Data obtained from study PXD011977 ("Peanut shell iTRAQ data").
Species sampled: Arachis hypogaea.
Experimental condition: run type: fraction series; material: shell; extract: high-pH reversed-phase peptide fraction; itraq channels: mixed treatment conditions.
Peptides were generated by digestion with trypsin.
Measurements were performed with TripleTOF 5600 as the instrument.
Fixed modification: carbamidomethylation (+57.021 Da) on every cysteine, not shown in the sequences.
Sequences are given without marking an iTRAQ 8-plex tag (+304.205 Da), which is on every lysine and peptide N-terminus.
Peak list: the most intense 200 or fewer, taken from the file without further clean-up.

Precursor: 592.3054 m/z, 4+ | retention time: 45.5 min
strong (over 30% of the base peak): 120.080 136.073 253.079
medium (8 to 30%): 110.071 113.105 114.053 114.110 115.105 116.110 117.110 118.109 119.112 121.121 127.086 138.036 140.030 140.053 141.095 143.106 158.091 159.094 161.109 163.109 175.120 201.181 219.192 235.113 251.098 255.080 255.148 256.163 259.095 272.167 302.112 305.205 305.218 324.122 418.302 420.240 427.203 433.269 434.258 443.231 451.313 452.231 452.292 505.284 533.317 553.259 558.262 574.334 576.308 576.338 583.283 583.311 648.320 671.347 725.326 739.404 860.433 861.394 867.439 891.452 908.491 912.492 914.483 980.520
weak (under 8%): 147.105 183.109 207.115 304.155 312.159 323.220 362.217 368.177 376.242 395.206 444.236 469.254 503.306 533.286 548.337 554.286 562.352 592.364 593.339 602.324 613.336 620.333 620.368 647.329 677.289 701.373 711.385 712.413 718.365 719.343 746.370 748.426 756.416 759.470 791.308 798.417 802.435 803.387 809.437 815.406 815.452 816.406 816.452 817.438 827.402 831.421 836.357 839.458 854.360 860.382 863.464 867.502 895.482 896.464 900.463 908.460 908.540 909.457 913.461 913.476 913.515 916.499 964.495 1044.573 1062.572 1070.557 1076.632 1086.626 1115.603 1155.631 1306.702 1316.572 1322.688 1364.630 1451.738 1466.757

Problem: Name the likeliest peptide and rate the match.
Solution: EAAYQIINDELMLDGNPR, probability 99%

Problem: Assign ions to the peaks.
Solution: 113.105 [reporter] | 114.110 [reporter] | 115.105 [reporter] | 116.110 [reporter] | 117.110 [reporter] | 118.109 [reporter] | 119.112 [reporter] | 121.121 [reporter] | 136.073 [immonium Y] | 158.091 [y1-NH3] | 175.120 [y1] | 255.148 [y2-NH3] | 272.167 [y2] | 434.258 [b1] | 443.231 [y4] | 505.284 [b2] | 548.337 [a3] | 558.262 [y5] | 576.338 [b3] | 671.347 [y6] | 739.404 [b4] | 839.458 [a5] | 867.439 [b5] | 980.520 [b6] | 1322.688 [b9] | 1451.738 [b10]

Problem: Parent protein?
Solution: Glutamate decarboxylase (Ahy_A07g032217, A0A444YCC5), residues 40 to 57; the same sequence is also encoded elsewhere (other genes: 1).